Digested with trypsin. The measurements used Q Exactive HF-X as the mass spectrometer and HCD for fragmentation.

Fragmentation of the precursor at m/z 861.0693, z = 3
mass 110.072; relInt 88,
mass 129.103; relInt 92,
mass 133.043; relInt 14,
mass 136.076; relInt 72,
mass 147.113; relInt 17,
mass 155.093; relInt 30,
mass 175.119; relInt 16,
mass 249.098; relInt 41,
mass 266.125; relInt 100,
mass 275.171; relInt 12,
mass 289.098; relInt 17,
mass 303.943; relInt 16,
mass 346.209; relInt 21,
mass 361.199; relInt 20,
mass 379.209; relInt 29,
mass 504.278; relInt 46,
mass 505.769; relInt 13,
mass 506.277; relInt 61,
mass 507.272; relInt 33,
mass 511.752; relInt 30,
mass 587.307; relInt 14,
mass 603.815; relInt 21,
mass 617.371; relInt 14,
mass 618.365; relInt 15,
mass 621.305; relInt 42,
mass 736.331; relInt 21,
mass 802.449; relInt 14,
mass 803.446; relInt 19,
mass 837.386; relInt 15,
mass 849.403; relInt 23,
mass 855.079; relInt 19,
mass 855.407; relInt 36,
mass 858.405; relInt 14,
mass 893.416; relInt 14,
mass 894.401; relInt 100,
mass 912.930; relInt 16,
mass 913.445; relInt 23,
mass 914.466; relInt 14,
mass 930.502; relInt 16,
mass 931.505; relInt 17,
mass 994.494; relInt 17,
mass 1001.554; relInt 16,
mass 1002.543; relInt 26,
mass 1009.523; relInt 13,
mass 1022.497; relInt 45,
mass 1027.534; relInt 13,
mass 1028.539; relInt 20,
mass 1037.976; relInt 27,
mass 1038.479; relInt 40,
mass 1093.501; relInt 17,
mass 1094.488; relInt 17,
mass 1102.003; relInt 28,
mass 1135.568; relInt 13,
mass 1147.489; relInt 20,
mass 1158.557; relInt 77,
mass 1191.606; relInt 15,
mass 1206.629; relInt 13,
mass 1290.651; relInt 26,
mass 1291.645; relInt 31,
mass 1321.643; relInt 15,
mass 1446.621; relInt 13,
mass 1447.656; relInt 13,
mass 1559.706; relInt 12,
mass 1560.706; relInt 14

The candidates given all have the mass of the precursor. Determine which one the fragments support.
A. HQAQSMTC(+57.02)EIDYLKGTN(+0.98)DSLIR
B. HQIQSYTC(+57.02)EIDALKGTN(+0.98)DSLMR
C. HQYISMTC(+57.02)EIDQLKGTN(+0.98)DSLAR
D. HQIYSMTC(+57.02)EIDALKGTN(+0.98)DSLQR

HQIQSYTC(+57.02)EIDALKGTN(+0.98)DSLMR, labeled B. Per candidate, the matched b and y ions number 4 for A, 24 for B, 3 for C and 5 for D.

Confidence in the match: confident
Fragment ions:
mz,ion
110.07,imm(H)
133.04,imm(C(cam))
136.08,imm(Y)
175.12,y1
249.10,b2-NH3
266.13,b2
361.20,b3-H2O
379.21,b3
506.28,y4
507.27,b4
511.75,y9²⁺
603.82,y11²⁺
621.31,y5
736.33,y6
837.39,y7
855.08,precursor-H2O³⁺
855.41,precursor-NH3³⁺
858.41,b7
894.40,y8
912.93,y16²⁺
1022.50,y9
1037.98,y18²⁺
1038.48,b18²⁺
1093.50,y19-NH3²⁺
1102.00,y19²⁺
1135.57,y10
1147.49,b9
1158.56,y20²⁺
1206.63,y11
1321.64,y12
1446.62,b12
1559.71,b13
1560.71,b13 M+1